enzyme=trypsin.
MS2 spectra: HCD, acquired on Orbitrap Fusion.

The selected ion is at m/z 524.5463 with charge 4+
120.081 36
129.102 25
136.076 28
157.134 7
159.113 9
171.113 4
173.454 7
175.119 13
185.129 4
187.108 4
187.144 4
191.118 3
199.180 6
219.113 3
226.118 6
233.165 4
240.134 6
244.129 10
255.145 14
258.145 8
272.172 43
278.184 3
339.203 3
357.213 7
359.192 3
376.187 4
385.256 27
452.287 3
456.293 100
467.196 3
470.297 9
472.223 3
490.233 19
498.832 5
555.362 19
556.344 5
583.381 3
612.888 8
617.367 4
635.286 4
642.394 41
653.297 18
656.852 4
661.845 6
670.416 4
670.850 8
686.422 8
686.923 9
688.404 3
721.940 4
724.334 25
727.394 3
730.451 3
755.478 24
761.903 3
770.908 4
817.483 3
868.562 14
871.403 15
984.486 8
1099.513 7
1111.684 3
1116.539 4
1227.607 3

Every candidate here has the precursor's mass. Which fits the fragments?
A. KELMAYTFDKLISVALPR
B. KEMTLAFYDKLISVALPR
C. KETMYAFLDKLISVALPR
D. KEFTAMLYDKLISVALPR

Answer: C
b and y ions matched: 19 for A, 20 for B, 27 for C and 19 for D.

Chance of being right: 0.99
Fragment annotation: y1 +R at 175.12; y2 +P at 272.17; y3 +L at 385.26; y4 +A at 456.29; y5 +V at 555.36; y5++ at 278.18; y6 +S at 642.39; y7 +I at 755.48; y8 +L at 868.56; y9++ +K at 498.83; y10 +D at 1111.68; y10++ at 556.34; y11++ +L at 612.89; y12++ +F at 686.42; y13++ +A at 721.94; b2 +KE at 258.15; b3 +T at 359.19; b4 +M at 490.23; b5 +Y at 653.30; b6 +A at 724.33; b7 +F at 871.40; b8 +L at 984.49; b9 +D at 1099.51; b10 +K at 1227.61; b11++ +L at 670.85; b12++ +I at 727.39; b13++ +S at 770.91; y2-NH3 at 255.15; b2-H2O at 240.13; b4-H2O at 472.22; b5-H2O at 635.29; b11-H2O++ at 661.85; b13-H2O++ at 761.90; internal-AL-CO at 157.13; internal-SV-CO at 159.11; internal-VA at 171.11; internal-AL at 185.13; internal-SV at 187.11; internal-AF-CO at 191.12; internal-AF at 219.11; internal-DK at 244.13; internal-LDK at 357.21; internal-FLD at 376.19; internal-TMYA at 467.20; internal-LDKL at 470.30; imm F at 120.08; imm Y at 136.08; y12++ M+1 at 686.92